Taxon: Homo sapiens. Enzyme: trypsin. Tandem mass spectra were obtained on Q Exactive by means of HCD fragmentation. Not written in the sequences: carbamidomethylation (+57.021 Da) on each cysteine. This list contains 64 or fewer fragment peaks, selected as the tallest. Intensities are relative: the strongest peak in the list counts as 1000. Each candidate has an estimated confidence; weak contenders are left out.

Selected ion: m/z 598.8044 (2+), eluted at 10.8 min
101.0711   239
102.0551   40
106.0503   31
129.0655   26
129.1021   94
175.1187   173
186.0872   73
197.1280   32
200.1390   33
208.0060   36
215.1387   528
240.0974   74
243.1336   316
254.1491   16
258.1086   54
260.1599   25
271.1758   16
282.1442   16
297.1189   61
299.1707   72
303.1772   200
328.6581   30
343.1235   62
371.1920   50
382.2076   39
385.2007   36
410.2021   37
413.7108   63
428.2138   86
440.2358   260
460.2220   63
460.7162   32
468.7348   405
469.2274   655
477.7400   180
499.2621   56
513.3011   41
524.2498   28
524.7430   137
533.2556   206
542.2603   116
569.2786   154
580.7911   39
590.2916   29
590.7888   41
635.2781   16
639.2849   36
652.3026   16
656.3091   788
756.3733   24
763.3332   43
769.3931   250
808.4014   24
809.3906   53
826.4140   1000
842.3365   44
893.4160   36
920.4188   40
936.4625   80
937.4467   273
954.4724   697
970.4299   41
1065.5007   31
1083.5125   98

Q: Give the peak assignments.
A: {"826.4140": "y7+", "656.3091": "y5+", "954.4724": "y8+", "469.2274": "y8-NH3++", "215.1387": "a2+", "468.7348": "y8-H2O++", "243.1336": "b2+", "937.4467": "y8-NH3+", "440.2358": "y3+", "769.3931": "y6+", "101.0711": "Imm-Q", "533.2556": "y9-H2O++", "303.1772": "y2+", "477.7400": "y8++", "175.1187": "y1+", "569.2786": "y4+", "542.2603": "y9++", "1083.5125": "y9+", "428.2138": "b4+", "936.4625": "y8-H2O+", "240.0974": "int(EQ-H2O)", "186.0872": "int(QG)", "299.1707": "int(QGL)", "413.7108": "y7++", "258.1086": "int(EQ)", "809.3906": "y7-NH3+", "371.1920": "b3+", "590.7888": "p-NH3++ iso1", "102.0551": "Imm-E", "410.2021": "b4-H2O+", "385.2007": "y6++", "639.2849": "y5-NH3+", "1065.5007": "y9-H2O+", "328.6581": "y5++", "590.2916": "p-NH3++", "808.4014": "y7-H2O+"}

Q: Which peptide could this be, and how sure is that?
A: LEQGLSEHQR
Probability: 0.99

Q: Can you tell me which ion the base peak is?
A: The ion y7+ gives the peak at m/z 826.4140; it corresponds to the last 7 residues (GLSEHQR), charge 1+.